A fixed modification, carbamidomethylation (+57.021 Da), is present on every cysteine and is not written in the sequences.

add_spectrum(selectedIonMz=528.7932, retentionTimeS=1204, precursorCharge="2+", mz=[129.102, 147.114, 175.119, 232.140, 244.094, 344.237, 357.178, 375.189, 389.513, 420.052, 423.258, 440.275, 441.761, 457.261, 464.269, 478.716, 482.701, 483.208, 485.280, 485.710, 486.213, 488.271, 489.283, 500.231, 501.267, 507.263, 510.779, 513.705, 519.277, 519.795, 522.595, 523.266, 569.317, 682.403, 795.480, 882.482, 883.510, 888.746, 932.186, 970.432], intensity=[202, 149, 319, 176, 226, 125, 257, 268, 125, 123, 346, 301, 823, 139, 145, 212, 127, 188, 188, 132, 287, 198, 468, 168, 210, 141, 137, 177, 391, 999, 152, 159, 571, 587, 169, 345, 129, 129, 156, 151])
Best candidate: SSSLIEHKR
Assignment confidence: 99%
PTMs: none
Calculated mass: 1055.5724 Da
Precursor error: -0.5 ppm
Order taken from the database: H7-K8
Interpreted peaks:
  175.12 y1
  440.28 y3
  569.32 y4
  682.40 y5
  795.48 y6
  441.76 y7²⁺
  485.28 y8²⁺
  375.19 b4
  488.27 b5
  882.48 b8
  244.09 b3-H2O
  357.18 b4-H2O
  519.80 parent-H2O²⁺

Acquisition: Conditions of this sample: run type: standard. Fragmentation method: HCD. These are synthetic peptides, not a digest.